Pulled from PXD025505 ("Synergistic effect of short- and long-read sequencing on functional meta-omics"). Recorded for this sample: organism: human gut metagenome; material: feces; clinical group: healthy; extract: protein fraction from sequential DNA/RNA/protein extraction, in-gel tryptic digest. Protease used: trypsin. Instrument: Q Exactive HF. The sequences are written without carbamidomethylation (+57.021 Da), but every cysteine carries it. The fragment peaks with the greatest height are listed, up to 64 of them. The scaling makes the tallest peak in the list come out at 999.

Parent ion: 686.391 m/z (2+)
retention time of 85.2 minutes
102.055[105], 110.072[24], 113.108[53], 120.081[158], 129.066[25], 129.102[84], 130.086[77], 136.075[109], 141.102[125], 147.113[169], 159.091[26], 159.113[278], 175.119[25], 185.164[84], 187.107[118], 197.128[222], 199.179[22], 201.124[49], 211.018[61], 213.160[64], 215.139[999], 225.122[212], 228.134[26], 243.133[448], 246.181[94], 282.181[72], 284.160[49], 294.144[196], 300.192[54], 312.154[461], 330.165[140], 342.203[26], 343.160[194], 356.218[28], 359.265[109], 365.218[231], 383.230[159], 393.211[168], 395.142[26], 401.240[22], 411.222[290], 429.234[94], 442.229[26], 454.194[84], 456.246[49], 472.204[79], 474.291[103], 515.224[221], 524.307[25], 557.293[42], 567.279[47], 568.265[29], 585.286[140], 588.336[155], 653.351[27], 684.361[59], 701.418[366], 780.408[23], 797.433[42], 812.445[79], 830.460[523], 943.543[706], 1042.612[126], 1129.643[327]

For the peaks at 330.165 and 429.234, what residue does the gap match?
The residue mass of valine (V) is 99.068, which matches the gap of 99.069.

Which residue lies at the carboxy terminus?
Lysine (K)

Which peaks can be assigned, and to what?
102.055 a1, 129.102 y1-H2O, 130.086 y1-NH3, 147.113 y1, 159.113 int(SV-CO), 185.164 int(VL-CO), 187.107 int(SV), 201.124 int(LS), 213.160 int(VL), 215.139 a2, 225.122 b2-H2O, 228.134 int(LN), 243.133 b2, 246.181 y2, 282.181 int(LSV-H2O), 300.192 int(LSV), 312.154 b3-H2O, 330.165 b3, 342.203 int(VLE), 343.160 int(LND), 356.218 int(LEL), 359.265 y3, 401.240 a4, 411.222 b4-H2O, 429.234 b4, 442.229 int(NDLV), 456.246 int(LNDL), 472.204 int(ELND), 474.291 y4, 524.307 b5-H2O, 588.336 y5, 653.351 b6-H2O, 701.418 y6, 812.445 y7-H2O, 830.460 y7, 943.543 y8, 1042.612 y9, 1129.643 y10

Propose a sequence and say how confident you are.
ELSVLELNDLVK
Confidence: firm, 99%
Could also be: none

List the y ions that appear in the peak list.
y1, y2, y3, y4, y5, y6, y7, y8, y9 and y10.

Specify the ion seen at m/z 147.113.
For m/z 147.113, the assignment is y1: the last residue (K), charge 1+.